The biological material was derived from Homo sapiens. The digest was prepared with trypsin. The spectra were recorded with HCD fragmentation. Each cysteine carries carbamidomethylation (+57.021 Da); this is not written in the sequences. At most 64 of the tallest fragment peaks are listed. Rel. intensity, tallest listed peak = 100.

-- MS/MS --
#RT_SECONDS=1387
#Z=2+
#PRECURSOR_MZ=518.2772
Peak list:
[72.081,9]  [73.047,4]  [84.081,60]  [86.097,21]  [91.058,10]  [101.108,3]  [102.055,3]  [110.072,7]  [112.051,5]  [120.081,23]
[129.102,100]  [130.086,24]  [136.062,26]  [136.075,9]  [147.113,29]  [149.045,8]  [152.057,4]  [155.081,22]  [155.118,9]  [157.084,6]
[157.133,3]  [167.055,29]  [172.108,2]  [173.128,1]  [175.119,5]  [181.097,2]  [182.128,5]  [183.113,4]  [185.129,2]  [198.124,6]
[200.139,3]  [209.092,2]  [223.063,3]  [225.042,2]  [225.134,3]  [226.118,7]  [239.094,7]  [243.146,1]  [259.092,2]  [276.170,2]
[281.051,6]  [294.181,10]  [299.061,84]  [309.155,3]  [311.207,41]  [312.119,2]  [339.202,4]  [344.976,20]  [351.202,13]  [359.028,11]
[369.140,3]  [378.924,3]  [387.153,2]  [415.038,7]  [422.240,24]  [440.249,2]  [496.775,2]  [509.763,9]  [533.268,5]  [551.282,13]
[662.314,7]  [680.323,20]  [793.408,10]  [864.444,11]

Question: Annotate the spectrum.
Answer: 147.113 (y1 +K), 294.181 (y2 +F), 351.202 (y3 +G), 422.240 (y4 +A), 551.282 (y5 +E), 680.323 (y6 +E), 793.408 (y7 +L), 864.444 (y8 +A), 172.108 (b1 +(+43.01)-K), 243.146 (b2 +A), 129.102 (y1-H2O), 130.086 (y1-NH3), 276.170 (y2-H2O), 533.268 (y5-H2O), 662.314 (y6-H2O), 225.134 (b2-H2O), 226.118 (b2-NH3), 339.202 (b3-NH3), 509.763 (p-NH3++), 387.153 (int EEAG), 84.081 (K-NH3 immonium), 86.097 (L/I immonium), 101.108 (K immonium), 102.055 (E immonium), 120.081 (F immonium)

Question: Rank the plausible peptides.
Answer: (+43.01)-KALEEAGFK
How sure: high